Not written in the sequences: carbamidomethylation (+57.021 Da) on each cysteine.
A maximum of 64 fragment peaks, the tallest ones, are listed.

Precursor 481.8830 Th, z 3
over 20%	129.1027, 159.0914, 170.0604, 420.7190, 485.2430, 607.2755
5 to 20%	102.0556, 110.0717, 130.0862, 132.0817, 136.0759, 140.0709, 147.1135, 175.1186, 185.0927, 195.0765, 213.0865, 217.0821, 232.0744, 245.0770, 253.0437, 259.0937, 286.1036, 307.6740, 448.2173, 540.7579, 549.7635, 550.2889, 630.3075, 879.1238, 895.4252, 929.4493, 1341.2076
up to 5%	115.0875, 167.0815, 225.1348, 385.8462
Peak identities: 102.06 a1 | 175.12 y1 | 213.09 b2-18 | 307.67 y5(2+) | 420.72 y7(2+) | 485.24 y8(2+) | 540.76 y9-18(2+) | 549.76 y9(2+) | 607.28 y10(2+)
Ranked matches:
1. ETDEEPEEPGRR	0.99
Mods: none
Theoretical neutral mass: 1442.6274 Da
Error: -0.1 ppm
Matched intensity: 39%
Cleavages seen: 6 of 11

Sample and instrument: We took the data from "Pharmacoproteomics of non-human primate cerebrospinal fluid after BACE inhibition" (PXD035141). Sample: Macaca mulatta. Recorded for this sample: material: cerebrospinal fluid. The digestion used trypsin. Data were collected with HCD fragmentation on Q Exactive.